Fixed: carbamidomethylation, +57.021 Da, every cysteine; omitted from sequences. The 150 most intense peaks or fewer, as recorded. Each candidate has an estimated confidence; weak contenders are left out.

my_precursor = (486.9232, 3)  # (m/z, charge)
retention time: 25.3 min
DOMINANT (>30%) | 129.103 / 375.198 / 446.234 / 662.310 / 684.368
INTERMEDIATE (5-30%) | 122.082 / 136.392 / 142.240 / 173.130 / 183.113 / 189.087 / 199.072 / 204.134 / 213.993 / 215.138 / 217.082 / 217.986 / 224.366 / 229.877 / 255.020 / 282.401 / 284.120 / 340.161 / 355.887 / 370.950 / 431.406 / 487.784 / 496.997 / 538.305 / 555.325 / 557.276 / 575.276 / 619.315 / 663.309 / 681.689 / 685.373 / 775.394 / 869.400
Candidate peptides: {"KAVQGAELSEAGNGK": "99%"}
Elemental formula: C60H103N19O23 | Calculated mass: 1457.7474 Da | Error: +0.2 ppm
Marked peaks: 129.10 -> y1-H2O, 183.11 -> b2-NH3, 189.09 -> SE-CO internal, 199.07 -> SE-H2O internal, 204.13 -> y2, 217.08 -> SE internal, 375.20 -> y4, 446.23 -> y5, 555.33 -> b6, 575.28 -> y6, 619.32 -> b13-H2O^2, 662.31 -> y7, 663.31 -> y7+i, 684.37 -> b7, 685.37 -> b7+i, 775.39 -> y8

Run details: Organism: Homo sapiens. Enzyme used for proteolysis: trypsin. MS/MS fragmentation: HCD.